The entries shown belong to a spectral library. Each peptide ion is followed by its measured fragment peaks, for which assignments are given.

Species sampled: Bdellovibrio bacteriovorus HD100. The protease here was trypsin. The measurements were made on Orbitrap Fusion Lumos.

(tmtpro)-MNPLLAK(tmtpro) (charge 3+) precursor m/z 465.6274
(550.297,1000) <b2+>
(491.277,784)
(604.361,601)
(522.356,275) <y2+>
(420.241,234)
(226.817,217)
(576.366,213)
(635.440,182) <y3+>
(327.166,180)
(451.320,177) <y1+>
(463.282,110)
(436.256,107) <b1+>
(171.113,72)
(199.108,70)
(226.833,56)
(760.435,54) <b4+>
(309.156,51)
(549.295,45)
(305.214,44) <whole tag>
(216.134,42)
(784.450,40)
(230.170,40)
(522.303,38) <a2+>
(230.113,33)
(490.276,26)
(732.434,23) <a4+>
(323.226,23)
(418.299,23)
(301.668,21)
(348.255,19)
(1156.112,19)
(324.179,18)
(552.369,17)
(275.653,17)
(363.023,17)
(647.350,16) <b3+>
(877.183,16)
(745.460,16)
(832.476,15)
(240.097,15)
How sure: high